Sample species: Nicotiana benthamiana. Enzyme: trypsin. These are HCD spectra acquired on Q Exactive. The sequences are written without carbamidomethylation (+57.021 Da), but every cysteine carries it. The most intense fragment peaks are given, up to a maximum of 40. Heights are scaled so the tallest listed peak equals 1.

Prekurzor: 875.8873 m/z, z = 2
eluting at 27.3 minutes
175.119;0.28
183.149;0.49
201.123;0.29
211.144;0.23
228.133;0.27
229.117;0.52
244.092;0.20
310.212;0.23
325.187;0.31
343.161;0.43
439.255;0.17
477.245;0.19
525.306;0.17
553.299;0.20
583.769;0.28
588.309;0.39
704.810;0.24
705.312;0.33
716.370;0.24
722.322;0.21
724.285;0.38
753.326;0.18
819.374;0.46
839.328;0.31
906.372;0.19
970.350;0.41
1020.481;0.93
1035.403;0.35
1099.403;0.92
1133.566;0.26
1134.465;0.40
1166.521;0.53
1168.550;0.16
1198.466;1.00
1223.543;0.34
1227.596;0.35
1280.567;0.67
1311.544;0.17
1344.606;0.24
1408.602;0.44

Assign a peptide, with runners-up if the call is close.
VENPIVEMDGDEM[Oxidation]TR
How sure: 99%

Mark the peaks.
175.119 [y1], 724.285 [y6], 839.328 [y7], 970.350 [y8], 1099.403 [y9], 1198.466 [y10], 1311.544 [y11], 1408.602 [y12], 704.810 [y12++], 229.117 [b2], 343.161 [b3], 553.299 [b5], 1035.403 [y9-CH4SO], 1134.465 [y10-CH4SO], 1344.606 [y12-CH4SO], 753.326 [y13-NH3++], 201.123 [a2], 525.306 [a5], 183.149 [internal PI-CO], 211.144 [internal PI], 244.092 [internal EN], 310.212 [internal PIV], 325.187 [internal NPI], 439.255 [internal PIVE], 705.312 [y12++ 13C]